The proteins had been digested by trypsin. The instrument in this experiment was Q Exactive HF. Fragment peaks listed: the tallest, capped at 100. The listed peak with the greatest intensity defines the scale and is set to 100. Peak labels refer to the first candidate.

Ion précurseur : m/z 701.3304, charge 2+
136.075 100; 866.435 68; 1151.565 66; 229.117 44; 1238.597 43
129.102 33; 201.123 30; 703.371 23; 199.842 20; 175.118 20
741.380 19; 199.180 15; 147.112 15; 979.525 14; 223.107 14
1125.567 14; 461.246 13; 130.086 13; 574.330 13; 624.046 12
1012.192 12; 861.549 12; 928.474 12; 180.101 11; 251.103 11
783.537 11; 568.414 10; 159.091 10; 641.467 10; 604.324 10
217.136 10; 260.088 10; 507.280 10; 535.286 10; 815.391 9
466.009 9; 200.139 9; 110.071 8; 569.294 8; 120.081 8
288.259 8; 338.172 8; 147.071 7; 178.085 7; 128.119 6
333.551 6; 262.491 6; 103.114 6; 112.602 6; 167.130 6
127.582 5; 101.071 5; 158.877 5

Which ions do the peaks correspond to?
{"101.071": "imm. Q", "136.075": "imm. Y", "175.118": "y1+", "201.123": "internal DL-CO", "223.107": "a2+", "229.117": "internal DL", "251.103": "b2+", "260.088": "internal SGD", "461.246": "y4+", "574.330": "y5+", "703.371": "y6+", "866.435": "y7+", "979.525": "y8+", "1151.565": "y10+", "1238.597": "y11+"}

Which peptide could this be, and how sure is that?
YSGDLYELQASR (0.90)

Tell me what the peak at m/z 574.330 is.
m/z 574.330 represents y5+, namely the last 5 residues (LQASR), charge 1+.

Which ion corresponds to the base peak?
The ion at m/z 136.075 is imm. Y, corresponding to the immonium ion of tyrosine.

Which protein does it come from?
Host cell factor (DHcf) (A0A3Q0KJ30), residues 97 to 108; it is shared, with other genes numbering 1.